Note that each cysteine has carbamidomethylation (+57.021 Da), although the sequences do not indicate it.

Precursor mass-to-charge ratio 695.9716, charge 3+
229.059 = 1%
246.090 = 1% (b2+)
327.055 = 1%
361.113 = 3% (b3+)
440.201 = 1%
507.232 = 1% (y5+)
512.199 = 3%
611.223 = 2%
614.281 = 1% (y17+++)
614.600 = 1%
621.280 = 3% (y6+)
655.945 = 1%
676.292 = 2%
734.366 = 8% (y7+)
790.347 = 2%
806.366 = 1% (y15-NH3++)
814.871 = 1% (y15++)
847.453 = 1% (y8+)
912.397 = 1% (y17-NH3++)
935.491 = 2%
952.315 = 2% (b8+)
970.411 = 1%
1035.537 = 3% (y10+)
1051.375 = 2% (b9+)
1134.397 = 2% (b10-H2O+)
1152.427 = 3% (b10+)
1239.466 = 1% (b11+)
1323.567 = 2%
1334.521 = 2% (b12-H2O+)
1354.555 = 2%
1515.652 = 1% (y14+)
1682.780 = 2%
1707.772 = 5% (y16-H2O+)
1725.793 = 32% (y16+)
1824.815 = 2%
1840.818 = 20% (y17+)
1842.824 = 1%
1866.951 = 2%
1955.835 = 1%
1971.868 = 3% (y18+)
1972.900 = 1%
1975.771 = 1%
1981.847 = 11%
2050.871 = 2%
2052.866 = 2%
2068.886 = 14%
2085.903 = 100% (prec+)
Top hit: NMDPLNDNVTSLLNASSDK plus a calcium ion in place of two protons (+37.947 Da), site not determined
Est. probability: 0.90
Protein: Myosin-11 (Myh11, O08638)
Precursor neutral mass: 2084.893 Da

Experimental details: The origin of the sample is Mus musculus. Sample details: material: sperm from caudal epididymis; time: 8 weeks old; multiplexed genotypes: Tmem232 knockout and wild type. Proteins were digested with trypsin. Mass spectrometer used: timsTOF Pro. Processing: isotope clusters collapsed and converted to charge 1; other peaks left as measured.